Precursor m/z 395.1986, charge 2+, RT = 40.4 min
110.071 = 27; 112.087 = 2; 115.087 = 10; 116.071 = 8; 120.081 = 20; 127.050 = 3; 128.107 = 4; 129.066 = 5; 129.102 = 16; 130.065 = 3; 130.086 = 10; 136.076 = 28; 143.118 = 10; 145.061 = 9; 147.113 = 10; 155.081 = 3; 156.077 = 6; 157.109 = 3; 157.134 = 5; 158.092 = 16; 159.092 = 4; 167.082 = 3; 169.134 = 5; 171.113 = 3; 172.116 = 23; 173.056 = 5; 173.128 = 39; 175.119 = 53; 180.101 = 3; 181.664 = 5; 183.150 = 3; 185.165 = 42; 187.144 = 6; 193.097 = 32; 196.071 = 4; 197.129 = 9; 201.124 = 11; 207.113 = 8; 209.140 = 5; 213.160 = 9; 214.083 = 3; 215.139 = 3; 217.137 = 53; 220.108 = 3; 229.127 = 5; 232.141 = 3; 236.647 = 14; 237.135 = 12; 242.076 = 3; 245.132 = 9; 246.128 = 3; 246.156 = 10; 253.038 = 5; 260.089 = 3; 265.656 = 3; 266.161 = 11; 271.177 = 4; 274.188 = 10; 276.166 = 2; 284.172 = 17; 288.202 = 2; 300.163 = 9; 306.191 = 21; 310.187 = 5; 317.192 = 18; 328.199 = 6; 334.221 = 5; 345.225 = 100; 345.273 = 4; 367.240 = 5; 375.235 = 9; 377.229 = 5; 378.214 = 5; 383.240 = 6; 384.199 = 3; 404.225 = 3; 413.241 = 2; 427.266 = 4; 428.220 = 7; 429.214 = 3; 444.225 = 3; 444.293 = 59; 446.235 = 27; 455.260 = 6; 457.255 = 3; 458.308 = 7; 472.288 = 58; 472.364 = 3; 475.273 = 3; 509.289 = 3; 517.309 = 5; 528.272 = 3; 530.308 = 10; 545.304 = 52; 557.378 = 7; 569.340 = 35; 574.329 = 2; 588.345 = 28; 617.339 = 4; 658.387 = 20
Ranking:
* DGSFVHK - weak, 50%
Neutral mass: 788.383 Da
Peak labels: 147.113 [y1] | 284.172 [y2] | 383.240 [y3] | 530.308 [y4] | 265.656 [y4++] | 617.339 [y5] | 173.056 [b2] | 260.089 [b3] | 129.102 [y1-H2O] | 130.086 [y1-NH3] | 266.161 [y2-H2O] | 242.076 [b3-H2O] | 145.061 [a2] | 110.071 [imm. H] | 120.081 [imm. F]

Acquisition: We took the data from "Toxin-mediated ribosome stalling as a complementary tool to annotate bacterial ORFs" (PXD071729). Species of origin: Mycobacterium tuberculosis H37Rv. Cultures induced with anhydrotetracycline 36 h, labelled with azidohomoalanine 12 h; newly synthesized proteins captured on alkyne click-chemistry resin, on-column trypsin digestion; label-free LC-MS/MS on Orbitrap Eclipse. Digest: trypsin. Instrument for these spectra: Orbitrap Eclipse.